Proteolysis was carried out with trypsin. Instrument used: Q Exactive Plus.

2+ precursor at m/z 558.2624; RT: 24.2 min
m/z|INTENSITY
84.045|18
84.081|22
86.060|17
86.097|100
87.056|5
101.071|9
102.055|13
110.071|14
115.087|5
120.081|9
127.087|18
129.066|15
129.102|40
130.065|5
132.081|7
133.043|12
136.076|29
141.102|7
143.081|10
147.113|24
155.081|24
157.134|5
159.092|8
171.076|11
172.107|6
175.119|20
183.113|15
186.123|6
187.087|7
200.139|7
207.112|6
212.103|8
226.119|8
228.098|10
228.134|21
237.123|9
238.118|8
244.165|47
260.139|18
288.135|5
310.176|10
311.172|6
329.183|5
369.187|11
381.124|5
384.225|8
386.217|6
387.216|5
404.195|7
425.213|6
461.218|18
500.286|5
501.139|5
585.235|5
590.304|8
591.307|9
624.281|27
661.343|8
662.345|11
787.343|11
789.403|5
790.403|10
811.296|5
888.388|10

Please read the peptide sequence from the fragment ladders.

Converting the precursor at m/z 558.2624 (2+) to neutral mass gives 1114.510 Da.

For the y series, read from the C-terminus and start from water plus a proton (19.018):
y1 147.113: +128.095 = K
y2 244.165: +97.052 = P
y3 404.195: +160.030 = C(+57.02)
y4 461.218: +57.023 = G
y5 624.281: +163.063 = Y
y6 787.343: +163.062 = Y
y7 888.388: +101.045 = T
Final y -> MH+: 227.13 = possibly A + R, or L/I + N, or Q + V

b ladder as read from the N-terminus, with a proton (1.007) as the base:
b2 228.134: +227.127 = possibly A + R, or L/I + N, or Q + V
b3 329.183: +101.049 = T

Partial sequence: <227.127>TYYGC(cam)PK.

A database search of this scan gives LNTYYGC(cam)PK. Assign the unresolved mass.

227.127 Da is LN, whose residues add up to 227.127.
Peptide mass: 1114.512 Da (calculated).

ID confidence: firm
Fragment annotation:
m/z 84.081: imm K-NH3
m/z 86.097: imm L/I
m/z 87.056: imm N
m/z 129.102: y1-H2O
m/z 133.043: imm C(cam)
m/z 136.076: imm Y
m/z 147.113: y1
m/z 200.139: a2
m/z 228.134: b2
m/z 244.165: y2
m/z 311.172: b3-H2O
m/z 329.183: b3
m/z 381.124: int(YGC(cam))
m/z 404.195: y3
m/z 461.218: y4
m/z 624.281: y5
m/z 787.343: y6
m/z 888.388: y7